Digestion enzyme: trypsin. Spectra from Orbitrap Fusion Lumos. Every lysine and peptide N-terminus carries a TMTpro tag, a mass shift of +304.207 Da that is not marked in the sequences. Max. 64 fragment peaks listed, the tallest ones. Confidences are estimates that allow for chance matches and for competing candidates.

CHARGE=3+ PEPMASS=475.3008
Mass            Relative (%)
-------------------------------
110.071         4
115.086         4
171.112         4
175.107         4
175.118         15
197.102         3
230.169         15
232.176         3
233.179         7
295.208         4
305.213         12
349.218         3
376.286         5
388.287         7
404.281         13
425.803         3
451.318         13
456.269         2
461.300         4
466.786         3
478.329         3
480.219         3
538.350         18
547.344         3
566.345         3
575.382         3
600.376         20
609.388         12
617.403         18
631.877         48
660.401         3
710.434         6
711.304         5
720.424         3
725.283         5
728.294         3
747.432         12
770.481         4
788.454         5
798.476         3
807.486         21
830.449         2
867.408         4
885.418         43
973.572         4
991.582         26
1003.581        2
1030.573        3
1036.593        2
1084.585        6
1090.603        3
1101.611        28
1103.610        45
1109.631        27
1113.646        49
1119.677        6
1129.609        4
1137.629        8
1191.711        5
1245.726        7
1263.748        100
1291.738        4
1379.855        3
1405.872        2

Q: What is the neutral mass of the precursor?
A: That works out to 1422.881 Da: (m/z − 1.00728) × 3.

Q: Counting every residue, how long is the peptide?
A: Residue count: 8.

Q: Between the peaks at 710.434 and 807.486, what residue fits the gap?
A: Here the gap is 97.052, a match for proline (P) with its residue mass of 97.053.

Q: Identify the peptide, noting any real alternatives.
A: VGRPTASK
Match probability: 99%

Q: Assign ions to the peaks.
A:
| m/z | ion |
|---|---|
| 807.49 | y_5 |
| 600.38 | b_3-NH3 |
| 538.35 | y_2 |
| 617.40 | b_3 |
| 451.32 | y_1 |
| 404.28 | b_1 |
| 305.21 | whole tag |
| 609.39 | y_3 |
| 710.43 | y_4 |
| 376.29 | a_1 |
| 461.30 | b_2 |
| 973.57 | b_7 |
| 349.22 | b_4-NH3^2 |
| 798.48 | b_5-NH3 |
| 1003.58 | y_7-NH3 |

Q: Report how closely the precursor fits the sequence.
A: From the calculated m/z, 475.3007, an error of +0.1 ppm follows.

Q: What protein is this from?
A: Nuclear ubiquitous casein and cyclin-dependent kinase substrate 1 (Nucks1, Q80XU3), residues 189 to 196.